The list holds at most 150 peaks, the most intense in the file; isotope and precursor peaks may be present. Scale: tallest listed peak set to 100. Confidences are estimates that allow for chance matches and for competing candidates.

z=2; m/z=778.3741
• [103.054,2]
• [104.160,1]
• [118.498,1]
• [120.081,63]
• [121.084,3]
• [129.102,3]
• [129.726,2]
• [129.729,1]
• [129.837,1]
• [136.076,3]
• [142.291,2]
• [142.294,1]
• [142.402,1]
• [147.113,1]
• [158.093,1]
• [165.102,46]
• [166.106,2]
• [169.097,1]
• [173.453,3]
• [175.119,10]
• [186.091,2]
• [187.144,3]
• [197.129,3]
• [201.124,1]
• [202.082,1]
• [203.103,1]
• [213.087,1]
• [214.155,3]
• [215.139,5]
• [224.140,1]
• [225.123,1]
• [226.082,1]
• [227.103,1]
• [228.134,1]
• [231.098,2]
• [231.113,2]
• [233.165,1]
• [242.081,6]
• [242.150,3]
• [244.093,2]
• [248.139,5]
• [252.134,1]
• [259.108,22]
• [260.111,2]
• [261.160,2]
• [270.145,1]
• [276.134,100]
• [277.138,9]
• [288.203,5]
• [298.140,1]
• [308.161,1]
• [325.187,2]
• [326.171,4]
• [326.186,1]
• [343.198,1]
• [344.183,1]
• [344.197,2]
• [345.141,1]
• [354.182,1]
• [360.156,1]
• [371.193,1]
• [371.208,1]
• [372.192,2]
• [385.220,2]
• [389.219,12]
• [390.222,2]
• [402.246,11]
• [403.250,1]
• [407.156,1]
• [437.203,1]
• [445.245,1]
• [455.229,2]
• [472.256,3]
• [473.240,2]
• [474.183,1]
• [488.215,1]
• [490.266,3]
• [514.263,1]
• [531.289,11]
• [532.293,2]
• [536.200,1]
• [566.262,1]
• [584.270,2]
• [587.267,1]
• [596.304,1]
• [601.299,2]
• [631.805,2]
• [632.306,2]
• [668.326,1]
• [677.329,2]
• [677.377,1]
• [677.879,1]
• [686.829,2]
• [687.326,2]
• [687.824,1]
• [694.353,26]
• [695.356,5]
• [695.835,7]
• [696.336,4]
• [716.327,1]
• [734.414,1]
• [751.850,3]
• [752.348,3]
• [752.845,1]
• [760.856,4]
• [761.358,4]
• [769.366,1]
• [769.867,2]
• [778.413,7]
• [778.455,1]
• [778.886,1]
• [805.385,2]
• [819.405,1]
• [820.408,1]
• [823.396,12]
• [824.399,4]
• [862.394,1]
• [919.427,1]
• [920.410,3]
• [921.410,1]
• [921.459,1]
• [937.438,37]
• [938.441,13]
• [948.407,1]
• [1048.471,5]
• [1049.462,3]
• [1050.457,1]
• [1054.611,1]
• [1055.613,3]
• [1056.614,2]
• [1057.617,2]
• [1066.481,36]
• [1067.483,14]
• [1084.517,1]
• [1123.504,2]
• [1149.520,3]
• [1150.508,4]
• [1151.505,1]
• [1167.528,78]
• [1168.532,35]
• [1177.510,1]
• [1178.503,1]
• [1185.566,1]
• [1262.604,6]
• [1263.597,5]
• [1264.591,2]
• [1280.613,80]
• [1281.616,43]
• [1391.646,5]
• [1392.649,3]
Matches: {"FQLTENEYENLR": "99%"}
PTMs: none; Calculated monoisotopic mass: 1554.7314 Da; Explained intensity: 83%; Bond coverage: 10 of 11; Taxon: Sulfurospirillum multivorans; Precursor neutral mass: 1554.734 Da; Residues the ladder does not order: F1-Q2
What each peak is: 120.081 -> immonium F; 121.084 -> immonium F iso1; 136.076 -> immonium Y; 158.093 -> y1-NH3; 175.119 -> y1; 187.144 -> int LT-CO; 197.129 -> int LT-H2O; 203.103 -> int TE-CO; 213.087 -> int TE-H2O; 214.155 -> int QL-CO; 215.139 -> int LT; 226.082 -> int EN-H2O; 228.134 -> int NL; 231.098 -> int TE; 242.150 -> int QL; 244.093 -> int EN; 248.139 -> a2; 259.108 -> b2-NH3; 260.111 -> b2-NH3 iso1; 276.134 -> b2; 277.138 -> b2 iso1; 288.203 -> y2; 325.187 -> int QLT-H2O; 326.171 -> int LTE-H2O; 343.198 -> int QLT; 344.183 -> int LTE; 345.141 -> int TEN; 371.208 -> b3-H2O; 372.192 -> b3-NH3; 385.220 -> y3-NH3; 389.219 -> b3; 390.222 -> b3 iso1; 402.246 -> y3; 403.250 -> y3 iso1; 407.156 -> int NEY; 472.256 -> b4-H2O; 473.240 -> b4-NH3; 474.183 -> int TENE; 490.266 -> b4; 514.263 -> y4-NH3; 531.289 -> y4; 532.293 -> y4 iso1; 536.200 -> int ENEY; 584.270 -> y9²⁺; 601.299 -> b5-H2O; 631.805 -> y10-H2O²⁺; 632.306 -> y10-H2O²⁺ iso1; 677.329 -> y5-NH3; 694.353 -> y5; 695.356 -> y5 iso1; 695.835 -> y11-H2O²⁺; 696.336 -> y11-H2O²⁺ iso1; 716.327 -> b6-NH3; 769.366 -> prec-H2O²⁺; 769.867 -> prec-NH3²⁺; 805.385 -> y6-H2O; 823.396 -> y6; 824.399 -> y6 iso1; 862.394 -> b7; 919.427 -> y7-H2O; 920.410 -> y7-NH3; 921.410 -> y7-NH3 iso1; 937.438 -> y7; 938.441 -> y7 iso1; 1048.471 -> y8-H2O; 1049.462 -> y8-NH3; 1050.457 -> y8-NH3 iso1; 1066.481 -> y8; 1067.483 -> y8 iso1; 1149.520 -> y9-H2O; 1150.508 -> y9-NH3; 1151.505 -> y9-NH3 iso1; 1167.528 -> y9; 1168.532 -> y9 iso1; 1262.604 -> y10-H2O; 1263.597 -> y10-H2O iso1; 1264.591 -> y10-H2O iso2; 1280.613 -> y10; 1281.616 -> y10 iso1; 1391.646 -> y11-NH3; 1392.649 -> y11-NH3 iso1

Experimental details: Species in the dataset: Sulfurospirillum multivorans and Sulfurospirillum cavolei NBRC 109482. Sample conditions: material: cells; extract: crude extract, short SDS gel cleanup. Peptides were generated by digestion with trypsin. The instrument in this experiment was Orbitrap Fusion; ions were fragmented by HCD.